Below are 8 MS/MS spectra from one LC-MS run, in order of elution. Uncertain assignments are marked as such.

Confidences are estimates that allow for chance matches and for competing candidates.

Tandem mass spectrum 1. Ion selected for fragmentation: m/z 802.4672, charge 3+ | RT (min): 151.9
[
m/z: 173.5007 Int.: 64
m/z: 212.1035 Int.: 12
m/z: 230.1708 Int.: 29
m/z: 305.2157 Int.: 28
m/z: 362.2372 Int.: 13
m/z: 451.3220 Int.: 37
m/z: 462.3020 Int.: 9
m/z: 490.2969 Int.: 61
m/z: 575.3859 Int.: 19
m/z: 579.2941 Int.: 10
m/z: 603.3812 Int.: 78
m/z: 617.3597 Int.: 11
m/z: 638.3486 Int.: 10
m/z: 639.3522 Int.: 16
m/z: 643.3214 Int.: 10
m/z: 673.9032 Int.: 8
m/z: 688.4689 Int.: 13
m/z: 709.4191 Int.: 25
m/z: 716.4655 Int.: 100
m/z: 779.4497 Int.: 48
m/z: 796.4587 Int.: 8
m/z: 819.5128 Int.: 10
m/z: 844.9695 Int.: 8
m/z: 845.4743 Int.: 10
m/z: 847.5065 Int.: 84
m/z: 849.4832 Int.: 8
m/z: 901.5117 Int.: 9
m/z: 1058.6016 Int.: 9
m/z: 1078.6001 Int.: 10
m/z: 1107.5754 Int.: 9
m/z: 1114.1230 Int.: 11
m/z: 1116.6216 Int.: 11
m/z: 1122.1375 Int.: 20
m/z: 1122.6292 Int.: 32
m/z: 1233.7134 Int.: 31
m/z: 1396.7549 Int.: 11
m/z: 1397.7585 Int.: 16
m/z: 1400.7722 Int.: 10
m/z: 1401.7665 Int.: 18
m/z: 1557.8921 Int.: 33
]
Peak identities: y(13)²⁺ 844.9695, y(14)²⁺ +L 901.5117, b(1) +(+304.21)-G 362.2372, b(2) +Q 490.2969, b(3) +I 603.3812, b(4) +L 716.4655, a(2) 462.3020, a(3) 575.3859, a(4) 688.4689, p-NH3³⁺ 796.4587, tag ion 305.2157, y(13)²⁺ iso1 845.4743
Shortlist: {"(+304.21)-GQILWFRGLN(+0.98)RIQTQIR picked at isotope +1": "very low, 25%", "(+304.21)-GQILWFRGLNRIQ(+0.98)TQIR picked at isotope +1": "very low, 15%", "(+304.21)-GQILWFRGLNRIQTQ(+0.98)IR picked at isotope +1": "very low, 15%", "anything else": "low, 45%"}

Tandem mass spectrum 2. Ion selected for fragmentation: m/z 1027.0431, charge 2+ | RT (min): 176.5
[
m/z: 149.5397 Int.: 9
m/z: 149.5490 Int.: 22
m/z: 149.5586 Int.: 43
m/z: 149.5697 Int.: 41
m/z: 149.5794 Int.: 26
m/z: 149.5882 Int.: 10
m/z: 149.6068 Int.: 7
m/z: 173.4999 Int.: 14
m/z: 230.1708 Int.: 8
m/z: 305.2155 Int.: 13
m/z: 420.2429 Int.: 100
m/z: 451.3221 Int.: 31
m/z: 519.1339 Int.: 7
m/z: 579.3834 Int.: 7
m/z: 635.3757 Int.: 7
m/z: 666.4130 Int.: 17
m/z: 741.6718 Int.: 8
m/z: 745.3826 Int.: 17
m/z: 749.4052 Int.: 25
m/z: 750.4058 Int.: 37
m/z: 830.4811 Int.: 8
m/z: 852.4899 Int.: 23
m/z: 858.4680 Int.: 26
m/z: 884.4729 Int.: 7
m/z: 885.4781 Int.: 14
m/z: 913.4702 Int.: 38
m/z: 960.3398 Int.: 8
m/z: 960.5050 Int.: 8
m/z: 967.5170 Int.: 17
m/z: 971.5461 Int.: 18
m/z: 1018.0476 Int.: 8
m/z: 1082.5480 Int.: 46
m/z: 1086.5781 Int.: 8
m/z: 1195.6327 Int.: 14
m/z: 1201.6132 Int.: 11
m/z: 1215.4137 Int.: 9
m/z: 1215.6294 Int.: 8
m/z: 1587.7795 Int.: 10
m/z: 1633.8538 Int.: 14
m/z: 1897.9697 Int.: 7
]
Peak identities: y(1) +K(+304.21) 451.3221, y(2) +Q 579.3834, y(3) +S 666.4130, y(4) +W 852.4899, y(5) +D 967.5170, y(6) +N(+0.98) 1082.5480, y(7) +L 1195.6327, y(11) 1633.8538, b(1) +(+304.21)-D 420.2429, b(4) +PNN 745.3826, b(5) +L 858.4680, b(6) +L 971.5461, b(7) +N(+0.98) 1086.5781, b(8) +D 1201.6132, p-H2O²⁺ 1018.0476, tag ion 305.2155
Shortlist: {"(+304.21)-DPNNLLN(+0.98)DWSQK(+304.21)": "high, 99%"}
Calculated mass: 2052.0773 Da | Explained intensity: 49%

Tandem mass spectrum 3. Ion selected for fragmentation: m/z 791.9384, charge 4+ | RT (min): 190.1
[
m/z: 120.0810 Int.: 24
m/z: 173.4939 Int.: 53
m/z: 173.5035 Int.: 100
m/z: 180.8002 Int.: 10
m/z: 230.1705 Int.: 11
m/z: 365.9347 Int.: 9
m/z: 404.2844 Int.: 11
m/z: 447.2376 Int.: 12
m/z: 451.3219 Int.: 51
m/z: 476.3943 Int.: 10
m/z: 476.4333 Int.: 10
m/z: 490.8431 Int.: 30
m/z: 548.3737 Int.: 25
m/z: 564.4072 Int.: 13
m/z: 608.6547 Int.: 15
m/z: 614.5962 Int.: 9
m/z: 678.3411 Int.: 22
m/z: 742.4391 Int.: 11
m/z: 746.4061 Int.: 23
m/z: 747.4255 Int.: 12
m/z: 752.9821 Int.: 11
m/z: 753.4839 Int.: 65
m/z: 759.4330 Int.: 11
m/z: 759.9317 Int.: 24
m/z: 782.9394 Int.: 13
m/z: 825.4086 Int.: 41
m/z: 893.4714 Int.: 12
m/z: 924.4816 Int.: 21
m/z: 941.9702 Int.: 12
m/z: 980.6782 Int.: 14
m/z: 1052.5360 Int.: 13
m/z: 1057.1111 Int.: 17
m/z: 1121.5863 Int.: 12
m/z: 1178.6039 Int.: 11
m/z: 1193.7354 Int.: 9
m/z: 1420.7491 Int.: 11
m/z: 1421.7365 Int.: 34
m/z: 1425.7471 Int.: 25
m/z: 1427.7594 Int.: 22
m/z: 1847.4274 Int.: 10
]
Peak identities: y(1) +K(+304.21) 451.3219, y(2) +I 564.4072, y(8) 1193.7354, y(17)²⁺ 1057.1111, b(4) 678.3411, b(5) +F 825.4086, b(6) +V 924.4816, b(7) +Q 1052.5360, Imm-F 120.0810
Shortlist: {"(+304.21)-SN(+0.98)GNFVQPGDLVLSHTPGQPLHIK(+304.21)": "medium, 70%", "(+304.21)-SNGN(+0.98)FVQPGDLVLSHTPGQPLHIK(+304.21)": "very low, 15%", "anything else": "very low, 15%"}
Too few site-determining ions to place the modification firmly.

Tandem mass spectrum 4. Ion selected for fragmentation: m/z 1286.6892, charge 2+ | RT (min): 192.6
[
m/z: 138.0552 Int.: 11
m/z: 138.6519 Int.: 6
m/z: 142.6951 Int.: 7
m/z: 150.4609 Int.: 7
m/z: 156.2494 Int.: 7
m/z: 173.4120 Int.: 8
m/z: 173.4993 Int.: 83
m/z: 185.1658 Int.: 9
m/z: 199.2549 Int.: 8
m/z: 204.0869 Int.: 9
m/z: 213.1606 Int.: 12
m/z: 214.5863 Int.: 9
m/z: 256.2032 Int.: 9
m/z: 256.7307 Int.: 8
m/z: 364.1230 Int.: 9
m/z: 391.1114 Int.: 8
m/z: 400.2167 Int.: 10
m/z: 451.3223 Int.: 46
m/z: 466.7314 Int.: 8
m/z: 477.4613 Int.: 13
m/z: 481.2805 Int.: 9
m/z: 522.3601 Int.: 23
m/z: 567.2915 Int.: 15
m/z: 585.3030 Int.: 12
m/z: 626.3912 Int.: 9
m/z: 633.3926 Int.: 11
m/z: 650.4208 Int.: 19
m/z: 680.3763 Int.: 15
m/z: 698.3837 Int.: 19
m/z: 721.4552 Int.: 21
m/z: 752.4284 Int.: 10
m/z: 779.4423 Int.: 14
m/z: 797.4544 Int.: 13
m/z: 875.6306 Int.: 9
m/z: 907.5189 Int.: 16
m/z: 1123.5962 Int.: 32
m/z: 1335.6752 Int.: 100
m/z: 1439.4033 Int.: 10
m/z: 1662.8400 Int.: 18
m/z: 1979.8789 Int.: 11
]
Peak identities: y(1) +K(+304.21) 451.3223, y(2) +A 522.3601, y(3) +Q 650.4208, y(4) +A 721.4552, y(6) +GE 907.5189, y(8) +SE 1123.5962, y(10) +PD 1335.6752, b(2) +LV 213.1606, b(8) 698.3837, b(9) +V 797.4544, y(3)-NH3 633.3926, b(8)-H2O 680.3763, b(9)-H2O 779.4423, a(2) 185.1658
Shortlist: {"LVGQGATAVLLDVPDSEGEAQAK(+304.21)": "high, 99%"}
Calculated mass: 2571.3717 Da | Explained intensity: 52%

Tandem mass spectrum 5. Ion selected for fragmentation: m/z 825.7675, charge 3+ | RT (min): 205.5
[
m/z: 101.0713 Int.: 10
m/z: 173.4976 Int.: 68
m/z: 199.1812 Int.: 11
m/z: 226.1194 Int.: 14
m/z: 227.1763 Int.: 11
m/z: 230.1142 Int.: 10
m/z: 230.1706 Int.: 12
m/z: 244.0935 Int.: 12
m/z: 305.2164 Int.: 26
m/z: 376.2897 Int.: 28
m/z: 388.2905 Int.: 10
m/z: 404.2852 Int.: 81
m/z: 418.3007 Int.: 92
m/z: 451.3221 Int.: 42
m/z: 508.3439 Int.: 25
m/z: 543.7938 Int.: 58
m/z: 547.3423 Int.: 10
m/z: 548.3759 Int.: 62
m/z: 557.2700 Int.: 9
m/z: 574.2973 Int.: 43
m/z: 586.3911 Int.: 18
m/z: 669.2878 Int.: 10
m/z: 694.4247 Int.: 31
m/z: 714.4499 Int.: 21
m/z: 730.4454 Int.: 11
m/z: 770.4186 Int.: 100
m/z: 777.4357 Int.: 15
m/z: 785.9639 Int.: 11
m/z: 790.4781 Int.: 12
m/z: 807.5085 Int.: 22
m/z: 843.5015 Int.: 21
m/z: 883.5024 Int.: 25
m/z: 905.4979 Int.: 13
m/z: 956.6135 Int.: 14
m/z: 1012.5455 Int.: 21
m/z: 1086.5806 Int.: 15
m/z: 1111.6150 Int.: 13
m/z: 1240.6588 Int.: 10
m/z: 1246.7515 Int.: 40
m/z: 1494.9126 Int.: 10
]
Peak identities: y(5) 574.2973, y(7) +PV 770.4186, y(8) +L 883.5024, y(9) +E 1012.5455, y(10) +V 1111.6150, y(11) +E 1240.6588, b(1) +(+304.21)-I 418.3007, b(3) +PA 586.3911, b(4) +Q 714.4499, b(5) +E 843.5015, b(7) +NE 1086.5806, y(5)-NH3 557.2700, internal-PAQENE 669.2878, Imm-Q 101.0713, tag ion 305.2164
Shortlist: {"(+304.21)-IPAQENEM(+15.99)EVELPVPTNSR picked at isotope +2": "fairly high, 90%"}
Calculated mass: 2472.2491 Da | Explained intensity: 41%

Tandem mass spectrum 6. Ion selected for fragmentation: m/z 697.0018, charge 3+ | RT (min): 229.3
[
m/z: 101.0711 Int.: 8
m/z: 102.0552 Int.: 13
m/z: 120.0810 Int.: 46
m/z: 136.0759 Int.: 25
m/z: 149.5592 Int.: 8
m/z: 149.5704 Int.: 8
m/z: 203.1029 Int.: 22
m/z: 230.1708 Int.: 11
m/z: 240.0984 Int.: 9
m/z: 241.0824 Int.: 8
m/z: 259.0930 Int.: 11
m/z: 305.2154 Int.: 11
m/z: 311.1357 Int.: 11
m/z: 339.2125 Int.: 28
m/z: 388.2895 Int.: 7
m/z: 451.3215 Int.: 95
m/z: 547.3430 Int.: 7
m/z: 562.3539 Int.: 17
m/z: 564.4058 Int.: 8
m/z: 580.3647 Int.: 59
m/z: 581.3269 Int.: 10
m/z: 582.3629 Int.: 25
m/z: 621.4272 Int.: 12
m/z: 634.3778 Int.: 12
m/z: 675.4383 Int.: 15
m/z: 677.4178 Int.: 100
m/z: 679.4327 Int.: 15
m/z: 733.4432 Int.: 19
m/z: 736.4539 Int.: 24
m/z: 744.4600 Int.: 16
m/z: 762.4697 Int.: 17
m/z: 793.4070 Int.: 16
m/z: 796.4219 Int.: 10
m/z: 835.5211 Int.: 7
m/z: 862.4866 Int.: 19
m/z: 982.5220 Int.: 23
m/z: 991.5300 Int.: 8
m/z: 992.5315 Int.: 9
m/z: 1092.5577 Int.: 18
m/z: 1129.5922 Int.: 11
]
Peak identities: y(1) +K(+304.21) 451.3215, y(2) +E 580.3647, y(3) +V 679.4327, y(2)-H2O 562.3539, Imm-Q 101.0711, Imm-E 102.0552, Imm-F 120.0810, tag ion 305.2154
Shortlist: {"TC(+57.02)DGVQC(+57.02)AFEELVEK(+304.21)": "low, 60%", "anything else": "low, 40%"}

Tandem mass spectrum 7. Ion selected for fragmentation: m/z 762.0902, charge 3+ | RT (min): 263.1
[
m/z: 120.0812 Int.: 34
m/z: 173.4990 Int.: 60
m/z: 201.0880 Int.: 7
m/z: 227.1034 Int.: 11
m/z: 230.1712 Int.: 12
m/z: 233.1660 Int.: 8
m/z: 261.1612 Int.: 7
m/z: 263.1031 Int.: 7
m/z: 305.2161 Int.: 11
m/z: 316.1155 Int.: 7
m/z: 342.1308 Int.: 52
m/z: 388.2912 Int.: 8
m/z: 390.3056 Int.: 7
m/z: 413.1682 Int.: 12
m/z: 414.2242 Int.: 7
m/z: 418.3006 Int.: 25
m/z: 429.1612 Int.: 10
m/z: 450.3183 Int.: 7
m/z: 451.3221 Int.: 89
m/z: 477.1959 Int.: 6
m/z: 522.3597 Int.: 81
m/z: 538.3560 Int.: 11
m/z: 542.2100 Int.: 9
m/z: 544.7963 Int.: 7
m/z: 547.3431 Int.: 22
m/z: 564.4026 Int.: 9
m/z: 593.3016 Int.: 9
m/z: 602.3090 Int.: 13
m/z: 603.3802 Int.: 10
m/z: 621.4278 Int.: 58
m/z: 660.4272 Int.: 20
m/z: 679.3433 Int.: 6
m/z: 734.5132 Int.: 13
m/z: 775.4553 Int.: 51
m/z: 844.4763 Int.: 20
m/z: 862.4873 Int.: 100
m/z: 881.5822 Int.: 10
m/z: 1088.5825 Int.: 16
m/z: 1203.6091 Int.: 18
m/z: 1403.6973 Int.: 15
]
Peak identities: y(1) +K(+304.21) 451.3221, y(2) +A 522.3597, y(3) +V 621.4278, y(4) +I 734.5132, y(5) +F 881.5822, b(1) +(+304.21)-L 418.3006, b(2) +Q(+0.98) 547.3431, b(3) +L 660.4272, b(4) +D 775.4553, b(5) +S 862.4873, b(7) +PE 1088.5825, b(8) +D 1203.6091, b(10) +AE 1403.6973, b(5)-H2O 844.4763, a(1) 390.3056, internal-AE 201.0880, internal-PE 227.1034, internal-FI-CO 233.1660, internal-FI 261.1612, internal-EDA 316.1155, internal-PED 342.1308, internal-PEDA 413.1682, internal-DSPE 429.1612, internal-PEDAE 542.2100, Imm-F 120.0812, tag ion 305.2161
Shortlist: {"(+304.21)-LQ(+0.98)LDSPEDAEFIVAK(+304.21)": "high, 99%"}
Calculated mass: 2283.2495 Da | Explained intensity: 81%

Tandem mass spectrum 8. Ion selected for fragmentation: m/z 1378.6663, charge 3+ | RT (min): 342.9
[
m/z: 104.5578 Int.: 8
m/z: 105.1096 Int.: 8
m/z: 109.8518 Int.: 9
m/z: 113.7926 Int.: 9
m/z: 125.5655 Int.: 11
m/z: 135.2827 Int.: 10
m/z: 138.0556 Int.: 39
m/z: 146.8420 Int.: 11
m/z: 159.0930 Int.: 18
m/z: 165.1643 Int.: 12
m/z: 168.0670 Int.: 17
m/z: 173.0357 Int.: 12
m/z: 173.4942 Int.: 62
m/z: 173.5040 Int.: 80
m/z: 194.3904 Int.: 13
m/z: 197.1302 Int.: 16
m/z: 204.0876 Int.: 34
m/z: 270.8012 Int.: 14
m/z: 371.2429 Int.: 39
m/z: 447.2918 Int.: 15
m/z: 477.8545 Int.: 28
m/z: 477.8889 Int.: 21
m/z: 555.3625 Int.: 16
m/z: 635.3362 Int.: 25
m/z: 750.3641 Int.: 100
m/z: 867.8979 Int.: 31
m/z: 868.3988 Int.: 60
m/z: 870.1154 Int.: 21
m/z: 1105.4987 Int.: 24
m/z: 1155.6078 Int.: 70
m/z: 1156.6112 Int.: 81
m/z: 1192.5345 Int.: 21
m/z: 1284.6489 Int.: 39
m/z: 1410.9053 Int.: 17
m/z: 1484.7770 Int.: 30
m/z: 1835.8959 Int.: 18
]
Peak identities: y(3) +PVR 371.2429, y(5) +LA 555.3625, y(11) 1155.6078, y(12) +E 1284.6489, y(14) +SL 1484.7770, b(4) 635.3362, b(5) +D 750.3641, b(8) +PEE 1105.4987, b(9) +S 1192.5345, Imm-W 159.0930, y(11) iso1 1156.6112
Shortlist: {"(+304.21)-GGSEDPEESWENLVSDEDLAALSLEPTSAEDLAPVR picked at isotope +2": "fairly high, 90%"}
Calculated mass: 4130.9616 Da | Explained intensity: 44%

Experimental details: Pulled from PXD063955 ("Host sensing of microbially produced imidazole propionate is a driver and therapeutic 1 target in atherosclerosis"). The sample analysed here came from Mus musculus. Digested with trypsin. For these measurements the instrument was Orbitrap Fusion and fragmentation was done by HCD.